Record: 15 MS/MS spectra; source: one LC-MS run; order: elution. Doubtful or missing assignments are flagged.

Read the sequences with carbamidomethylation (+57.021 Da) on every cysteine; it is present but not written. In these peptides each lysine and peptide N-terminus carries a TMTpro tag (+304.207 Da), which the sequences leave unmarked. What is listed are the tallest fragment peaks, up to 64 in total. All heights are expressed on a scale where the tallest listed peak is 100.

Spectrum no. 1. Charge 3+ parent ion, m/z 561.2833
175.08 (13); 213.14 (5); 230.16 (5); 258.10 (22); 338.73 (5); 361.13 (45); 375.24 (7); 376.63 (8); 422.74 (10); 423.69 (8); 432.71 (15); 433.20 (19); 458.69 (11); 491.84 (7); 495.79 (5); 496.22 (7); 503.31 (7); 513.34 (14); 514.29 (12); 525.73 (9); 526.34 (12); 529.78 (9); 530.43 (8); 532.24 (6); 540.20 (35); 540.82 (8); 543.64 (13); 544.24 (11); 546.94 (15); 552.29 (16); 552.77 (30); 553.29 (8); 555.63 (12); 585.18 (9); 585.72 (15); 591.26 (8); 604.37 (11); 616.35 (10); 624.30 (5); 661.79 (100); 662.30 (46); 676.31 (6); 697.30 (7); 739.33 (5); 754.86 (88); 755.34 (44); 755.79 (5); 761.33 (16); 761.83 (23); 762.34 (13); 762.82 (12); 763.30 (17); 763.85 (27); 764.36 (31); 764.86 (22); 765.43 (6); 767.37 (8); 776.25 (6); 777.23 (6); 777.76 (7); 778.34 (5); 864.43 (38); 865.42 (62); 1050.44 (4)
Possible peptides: no confident match

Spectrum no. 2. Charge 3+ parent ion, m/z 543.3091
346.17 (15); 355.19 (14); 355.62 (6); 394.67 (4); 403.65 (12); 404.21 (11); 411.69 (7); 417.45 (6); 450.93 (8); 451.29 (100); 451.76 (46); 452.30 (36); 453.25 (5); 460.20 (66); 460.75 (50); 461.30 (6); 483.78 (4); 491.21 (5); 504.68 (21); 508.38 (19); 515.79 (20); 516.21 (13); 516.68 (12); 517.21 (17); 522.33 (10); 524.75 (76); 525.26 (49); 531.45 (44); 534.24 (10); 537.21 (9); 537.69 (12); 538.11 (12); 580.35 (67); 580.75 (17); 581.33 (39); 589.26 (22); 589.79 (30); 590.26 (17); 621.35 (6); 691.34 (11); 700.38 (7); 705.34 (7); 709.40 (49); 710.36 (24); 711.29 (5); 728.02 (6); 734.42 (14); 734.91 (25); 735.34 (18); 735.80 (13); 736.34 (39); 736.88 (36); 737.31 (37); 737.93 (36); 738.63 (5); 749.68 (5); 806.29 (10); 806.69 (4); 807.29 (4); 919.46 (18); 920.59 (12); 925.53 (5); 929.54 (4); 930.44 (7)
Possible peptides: {"SQANTLEEK": "80%"}
Peak assignments: 451.29 (y1); 580.35 (y2); 709.40 (y3); 355.19 (y3^2+); 411.69 (y4^2+); 705.34 (b4); 403.65 (b5^2+); 919.46 (b6); 460.20 (b6^2+); 524.75 (b7^2+); 589.79 (b8^2+); 691.34 (y3-H2O); 394.67 (b5-H2O^2+); 515.79 (b7-H2O^2+); 710.36 (y3 isotope); 920.59 (b6 isotope)

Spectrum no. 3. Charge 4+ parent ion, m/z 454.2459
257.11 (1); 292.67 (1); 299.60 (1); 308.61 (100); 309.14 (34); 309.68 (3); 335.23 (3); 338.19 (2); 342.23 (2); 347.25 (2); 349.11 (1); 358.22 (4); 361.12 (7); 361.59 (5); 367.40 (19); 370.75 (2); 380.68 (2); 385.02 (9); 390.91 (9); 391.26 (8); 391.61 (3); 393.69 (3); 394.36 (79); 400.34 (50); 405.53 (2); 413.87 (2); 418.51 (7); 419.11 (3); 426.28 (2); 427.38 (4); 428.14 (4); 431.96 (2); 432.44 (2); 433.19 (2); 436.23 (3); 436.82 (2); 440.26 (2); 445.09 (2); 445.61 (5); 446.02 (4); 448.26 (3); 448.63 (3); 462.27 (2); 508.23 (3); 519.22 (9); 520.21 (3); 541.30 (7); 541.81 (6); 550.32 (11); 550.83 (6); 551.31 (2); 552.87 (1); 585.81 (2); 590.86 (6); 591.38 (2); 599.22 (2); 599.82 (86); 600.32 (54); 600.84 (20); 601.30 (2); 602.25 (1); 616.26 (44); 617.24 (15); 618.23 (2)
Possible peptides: {"RVEHWSVPGDTAR": "75%"}
Peak assignments: 519.22 (y5); 616.26 (y6); 308.61 (y6^2+); 550.32 (b6^2+); 367.40 (b6^3+); 599.82 (b7^2+); 400.34 (b7^3+); 520.21 (y5 isotope); 617.24 (y6 isotope)

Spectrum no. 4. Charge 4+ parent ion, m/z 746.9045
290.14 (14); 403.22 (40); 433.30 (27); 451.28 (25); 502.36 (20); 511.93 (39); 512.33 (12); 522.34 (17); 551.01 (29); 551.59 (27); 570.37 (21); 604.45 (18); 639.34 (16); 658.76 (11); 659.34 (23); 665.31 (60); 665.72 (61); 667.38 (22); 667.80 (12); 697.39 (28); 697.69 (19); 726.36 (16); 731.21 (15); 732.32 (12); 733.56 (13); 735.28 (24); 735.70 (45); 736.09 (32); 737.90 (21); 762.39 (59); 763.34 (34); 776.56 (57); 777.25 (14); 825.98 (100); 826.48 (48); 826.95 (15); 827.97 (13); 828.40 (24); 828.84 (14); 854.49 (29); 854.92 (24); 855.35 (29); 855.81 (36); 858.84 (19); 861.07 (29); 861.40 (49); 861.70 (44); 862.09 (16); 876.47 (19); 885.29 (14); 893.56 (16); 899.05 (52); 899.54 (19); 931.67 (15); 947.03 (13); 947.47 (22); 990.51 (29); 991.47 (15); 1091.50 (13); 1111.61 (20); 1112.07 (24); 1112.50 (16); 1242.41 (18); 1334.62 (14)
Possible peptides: not identified

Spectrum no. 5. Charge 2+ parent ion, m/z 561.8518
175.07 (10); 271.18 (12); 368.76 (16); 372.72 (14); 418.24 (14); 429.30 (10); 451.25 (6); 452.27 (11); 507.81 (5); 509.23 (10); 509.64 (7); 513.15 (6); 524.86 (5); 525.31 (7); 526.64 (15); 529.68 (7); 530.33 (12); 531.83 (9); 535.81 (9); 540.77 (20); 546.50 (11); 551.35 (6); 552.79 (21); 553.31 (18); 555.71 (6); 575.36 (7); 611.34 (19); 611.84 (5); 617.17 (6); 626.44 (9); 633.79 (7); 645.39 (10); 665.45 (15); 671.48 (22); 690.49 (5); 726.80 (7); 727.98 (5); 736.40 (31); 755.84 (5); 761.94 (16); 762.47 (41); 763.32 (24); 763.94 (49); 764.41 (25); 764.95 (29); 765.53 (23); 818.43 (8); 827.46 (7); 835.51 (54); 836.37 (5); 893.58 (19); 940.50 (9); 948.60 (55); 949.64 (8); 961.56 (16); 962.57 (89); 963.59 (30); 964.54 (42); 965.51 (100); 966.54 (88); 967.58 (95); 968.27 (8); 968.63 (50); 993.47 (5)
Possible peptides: {"FVNAVLR": "85%"}
Mods: only the fixed ones
Monoisotopic mass: 1121.6882 Da
Peak assignments: 175.07 (y1); 671.48 (y6); 452.27 (b1); 551.35 (b2); 665.45 (b3); 736.40 (b4); 835.51 (b5); 948.60 (b6); 271.18 (y2-NH3); 818.43 (b5-NH3); 552.79 (parent-H2O^2+); 836.37 (b5 isotope); 949.64 (b6 isotope)

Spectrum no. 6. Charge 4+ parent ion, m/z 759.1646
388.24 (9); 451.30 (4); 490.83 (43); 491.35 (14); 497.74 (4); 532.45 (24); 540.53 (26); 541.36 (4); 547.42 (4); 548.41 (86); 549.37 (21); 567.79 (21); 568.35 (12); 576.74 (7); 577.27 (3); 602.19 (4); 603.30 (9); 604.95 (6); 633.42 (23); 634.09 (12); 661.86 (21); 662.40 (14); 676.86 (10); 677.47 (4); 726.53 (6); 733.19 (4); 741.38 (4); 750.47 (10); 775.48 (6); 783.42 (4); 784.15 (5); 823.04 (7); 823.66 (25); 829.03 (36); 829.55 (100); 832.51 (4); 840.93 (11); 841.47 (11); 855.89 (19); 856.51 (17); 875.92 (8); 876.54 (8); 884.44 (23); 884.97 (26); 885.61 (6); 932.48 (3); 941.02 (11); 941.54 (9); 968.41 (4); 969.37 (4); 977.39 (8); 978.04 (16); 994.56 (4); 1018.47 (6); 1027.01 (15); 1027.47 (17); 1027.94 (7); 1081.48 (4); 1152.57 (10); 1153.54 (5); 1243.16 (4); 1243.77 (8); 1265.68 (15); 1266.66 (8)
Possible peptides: unassigned

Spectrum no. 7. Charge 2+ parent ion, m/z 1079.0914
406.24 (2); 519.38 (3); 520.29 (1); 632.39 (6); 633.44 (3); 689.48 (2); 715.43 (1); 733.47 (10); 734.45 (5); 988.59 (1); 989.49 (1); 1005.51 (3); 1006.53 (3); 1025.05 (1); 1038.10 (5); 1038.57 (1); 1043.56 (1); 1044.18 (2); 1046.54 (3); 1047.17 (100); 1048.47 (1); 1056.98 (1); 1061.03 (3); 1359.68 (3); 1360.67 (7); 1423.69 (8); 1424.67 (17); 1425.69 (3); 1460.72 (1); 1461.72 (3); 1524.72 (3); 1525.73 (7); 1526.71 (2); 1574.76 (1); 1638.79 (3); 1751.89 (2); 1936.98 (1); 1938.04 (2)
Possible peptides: unidentified

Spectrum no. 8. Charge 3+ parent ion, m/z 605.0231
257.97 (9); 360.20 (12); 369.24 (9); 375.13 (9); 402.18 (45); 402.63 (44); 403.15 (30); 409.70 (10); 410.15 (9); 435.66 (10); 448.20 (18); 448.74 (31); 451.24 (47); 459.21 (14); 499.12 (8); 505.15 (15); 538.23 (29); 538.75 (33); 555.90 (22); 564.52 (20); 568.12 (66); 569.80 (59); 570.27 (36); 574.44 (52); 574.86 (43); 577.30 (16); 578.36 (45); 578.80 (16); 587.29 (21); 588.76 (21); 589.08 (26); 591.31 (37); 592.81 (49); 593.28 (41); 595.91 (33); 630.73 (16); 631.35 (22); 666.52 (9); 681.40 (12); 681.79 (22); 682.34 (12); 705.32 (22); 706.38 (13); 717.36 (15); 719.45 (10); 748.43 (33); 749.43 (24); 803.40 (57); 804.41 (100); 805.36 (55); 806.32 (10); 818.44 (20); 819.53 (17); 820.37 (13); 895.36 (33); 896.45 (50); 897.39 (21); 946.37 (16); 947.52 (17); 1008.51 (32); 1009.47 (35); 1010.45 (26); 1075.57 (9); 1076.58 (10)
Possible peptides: no peptide assigned

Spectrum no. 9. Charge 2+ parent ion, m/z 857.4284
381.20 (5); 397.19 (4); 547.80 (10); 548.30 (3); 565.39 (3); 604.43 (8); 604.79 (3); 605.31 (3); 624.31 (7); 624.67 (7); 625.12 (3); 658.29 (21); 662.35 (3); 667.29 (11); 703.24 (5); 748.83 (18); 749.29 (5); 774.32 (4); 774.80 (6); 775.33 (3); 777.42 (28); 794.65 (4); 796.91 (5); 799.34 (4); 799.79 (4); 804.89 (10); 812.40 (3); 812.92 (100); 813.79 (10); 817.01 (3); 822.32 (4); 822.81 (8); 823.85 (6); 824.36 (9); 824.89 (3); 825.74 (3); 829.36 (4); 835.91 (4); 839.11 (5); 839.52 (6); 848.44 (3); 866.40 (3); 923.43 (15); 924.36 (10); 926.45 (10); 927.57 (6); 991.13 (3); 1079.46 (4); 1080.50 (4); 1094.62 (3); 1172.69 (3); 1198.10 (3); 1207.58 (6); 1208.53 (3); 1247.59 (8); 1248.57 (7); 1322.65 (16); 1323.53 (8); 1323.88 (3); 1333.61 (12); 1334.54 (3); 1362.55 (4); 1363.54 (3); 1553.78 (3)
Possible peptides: none found

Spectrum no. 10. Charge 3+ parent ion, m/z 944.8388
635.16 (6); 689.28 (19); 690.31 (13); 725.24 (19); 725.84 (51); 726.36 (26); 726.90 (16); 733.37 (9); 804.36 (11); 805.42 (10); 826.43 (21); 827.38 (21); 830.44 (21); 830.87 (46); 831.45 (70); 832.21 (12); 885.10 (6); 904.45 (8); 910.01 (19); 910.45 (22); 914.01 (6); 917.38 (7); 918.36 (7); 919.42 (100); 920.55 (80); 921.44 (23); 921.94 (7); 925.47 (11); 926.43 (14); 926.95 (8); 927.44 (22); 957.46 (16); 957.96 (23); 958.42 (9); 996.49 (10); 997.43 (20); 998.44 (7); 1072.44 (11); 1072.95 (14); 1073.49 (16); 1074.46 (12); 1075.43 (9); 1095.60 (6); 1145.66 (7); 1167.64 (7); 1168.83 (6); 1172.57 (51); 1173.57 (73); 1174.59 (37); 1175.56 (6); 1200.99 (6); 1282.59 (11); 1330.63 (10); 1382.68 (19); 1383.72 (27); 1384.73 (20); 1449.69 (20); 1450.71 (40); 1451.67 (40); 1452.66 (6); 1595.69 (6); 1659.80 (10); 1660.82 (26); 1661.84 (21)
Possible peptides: {"EWLADPGVPIPADAVAVHGITNER with an M+1 precursor": "90%"}
Mods: only the fixed ones
Monoisotopic mass: 2830.4938 Da
Peak assignments: 689.28 (y6); 826.43 (y7); 925.47 (y8); 996.49 (y9); 1095.60 (y10); 1449.69 (y14); 725.84 (y14^2+); 1659.80 (y16); 830.87 (y16^2+); 957.46 (y19^2+); 733.37 (b3); 804.36 (b4); 919.42 (b5); 1073.49 (b7); 1172.57 (b8); 1382.68 (b10); 918.36 (b15^2+); 1072.44 (b18^2+); 1074.46 (b7 isotope)

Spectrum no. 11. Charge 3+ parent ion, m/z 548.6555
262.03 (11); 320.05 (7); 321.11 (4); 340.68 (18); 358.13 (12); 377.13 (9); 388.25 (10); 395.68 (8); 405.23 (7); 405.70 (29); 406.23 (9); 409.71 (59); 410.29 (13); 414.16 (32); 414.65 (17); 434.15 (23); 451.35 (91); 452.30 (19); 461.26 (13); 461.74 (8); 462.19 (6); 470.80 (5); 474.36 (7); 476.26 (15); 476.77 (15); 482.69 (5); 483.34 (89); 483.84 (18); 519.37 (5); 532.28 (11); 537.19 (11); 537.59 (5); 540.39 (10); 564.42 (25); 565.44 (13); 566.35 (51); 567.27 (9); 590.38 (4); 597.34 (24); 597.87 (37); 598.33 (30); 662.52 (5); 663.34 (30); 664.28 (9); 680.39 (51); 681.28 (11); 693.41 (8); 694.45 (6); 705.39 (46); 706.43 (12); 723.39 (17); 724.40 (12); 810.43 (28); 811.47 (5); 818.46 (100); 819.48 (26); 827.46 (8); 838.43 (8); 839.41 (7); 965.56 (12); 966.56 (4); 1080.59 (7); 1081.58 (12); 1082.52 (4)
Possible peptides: {"M(ox)ALSIEDLK": "85%"}
Mods: oxidation on M1
Monoisotopic mass: 1642.9461 Da
Peak assignments: 451.35 (y1); 564.42 (y2); 461.26 (y5^2+); 723.39 (b4); 965.56 (b6); 483.34 (b6^2+); 1080.59 (b7); 662.52 (y3-NH3); 409.71 (b5-H2O^2+); 474.36 (b6-H2O^2+); 597.34 (b8^2+ or y8^2+); 966.56 (b6 isotope)

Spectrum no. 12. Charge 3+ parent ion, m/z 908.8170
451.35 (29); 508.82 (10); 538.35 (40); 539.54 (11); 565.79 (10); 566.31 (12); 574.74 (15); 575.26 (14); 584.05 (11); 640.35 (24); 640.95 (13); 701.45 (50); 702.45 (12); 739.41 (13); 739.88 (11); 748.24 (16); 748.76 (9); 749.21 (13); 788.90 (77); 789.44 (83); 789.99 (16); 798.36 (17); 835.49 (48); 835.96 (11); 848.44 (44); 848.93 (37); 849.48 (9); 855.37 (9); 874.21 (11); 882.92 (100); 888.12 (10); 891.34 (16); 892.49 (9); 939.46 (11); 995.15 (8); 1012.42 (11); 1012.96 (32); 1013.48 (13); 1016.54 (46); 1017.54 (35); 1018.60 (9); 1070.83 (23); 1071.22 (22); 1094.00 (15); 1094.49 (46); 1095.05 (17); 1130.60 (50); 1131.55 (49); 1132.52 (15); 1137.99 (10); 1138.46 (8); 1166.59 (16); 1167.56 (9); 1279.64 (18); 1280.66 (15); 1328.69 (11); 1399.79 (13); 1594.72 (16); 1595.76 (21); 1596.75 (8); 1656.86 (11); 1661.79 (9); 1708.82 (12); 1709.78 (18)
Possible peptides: unidentified

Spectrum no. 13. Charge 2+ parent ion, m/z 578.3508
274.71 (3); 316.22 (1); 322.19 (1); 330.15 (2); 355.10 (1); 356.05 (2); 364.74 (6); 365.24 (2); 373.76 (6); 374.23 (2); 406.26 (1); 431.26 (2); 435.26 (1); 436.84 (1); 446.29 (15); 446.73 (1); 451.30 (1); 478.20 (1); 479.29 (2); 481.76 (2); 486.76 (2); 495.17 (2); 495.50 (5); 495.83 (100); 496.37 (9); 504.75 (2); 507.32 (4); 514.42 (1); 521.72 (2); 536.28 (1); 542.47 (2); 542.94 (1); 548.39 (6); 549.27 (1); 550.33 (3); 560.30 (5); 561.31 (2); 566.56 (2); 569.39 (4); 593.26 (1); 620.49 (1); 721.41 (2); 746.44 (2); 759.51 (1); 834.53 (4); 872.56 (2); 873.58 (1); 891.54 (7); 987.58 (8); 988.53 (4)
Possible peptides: not identified

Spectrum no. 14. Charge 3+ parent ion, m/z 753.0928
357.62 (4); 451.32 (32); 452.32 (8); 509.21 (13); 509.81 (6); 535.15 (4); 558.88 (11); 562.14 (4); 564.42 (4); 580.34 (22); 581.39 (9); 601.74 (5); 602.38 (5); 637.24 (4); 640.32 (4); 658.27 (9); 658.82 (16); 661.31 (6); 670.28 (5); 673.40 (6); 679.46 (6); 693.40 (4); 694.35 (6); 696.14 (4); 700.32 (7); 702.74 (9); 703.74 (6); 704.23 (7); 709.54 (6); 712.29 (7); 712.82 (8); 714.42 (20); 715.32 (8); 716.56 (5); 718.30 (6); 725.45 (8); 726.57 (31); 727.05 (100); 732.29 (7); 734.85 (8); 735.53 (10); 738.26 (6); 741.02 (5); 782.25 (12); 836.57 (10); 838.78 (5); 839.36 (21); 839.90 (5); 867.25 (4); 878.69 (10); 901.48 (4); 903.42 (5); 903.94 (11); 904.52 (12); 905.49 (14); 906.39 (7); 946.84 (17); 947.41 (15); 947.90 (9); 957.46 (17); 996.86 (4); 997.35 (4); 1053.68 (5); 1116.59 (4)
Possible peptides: unidentified

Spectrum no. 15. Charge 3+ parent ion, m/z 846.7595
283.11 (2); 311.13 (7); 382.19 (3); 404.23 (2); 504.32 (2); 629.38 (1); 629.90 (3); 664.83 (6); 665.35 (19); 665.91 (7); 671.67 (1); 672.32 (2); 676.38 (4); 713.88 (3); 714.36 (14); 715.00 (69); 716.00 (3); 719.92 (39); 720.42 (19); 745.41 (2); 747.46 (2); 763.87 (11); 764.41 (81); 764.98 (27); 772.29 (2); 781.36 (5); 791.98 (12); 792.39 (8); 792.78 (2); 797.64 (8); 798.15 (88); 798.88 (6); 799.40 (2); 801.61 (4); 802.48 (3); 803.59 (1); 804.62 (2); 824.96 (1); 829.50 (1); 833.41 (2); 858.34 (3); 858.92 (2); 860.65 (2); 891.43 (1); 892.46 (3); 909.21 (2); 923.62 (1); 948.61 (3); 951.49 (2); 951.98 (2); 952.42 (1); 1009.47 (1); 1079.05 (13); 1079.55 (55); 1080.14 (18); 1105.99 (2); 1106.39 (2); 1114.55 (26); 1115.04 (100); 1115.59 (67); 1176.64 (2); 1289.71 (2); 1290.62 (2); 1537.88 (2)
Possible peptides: no confident match

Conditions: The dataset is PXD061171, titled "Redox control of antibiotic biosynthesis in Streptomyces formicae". Sample from Streptomyces formicae. Conditions of this sample: material: whole-cell biomass; medium: SFM agar; time: 5 days growth. Proteins were cut into peptides with trypsin. MS/MS on Orbitrap Eclipse, fragmentation by CID. The fragment scans are low resolution (about ±0.5 m/z).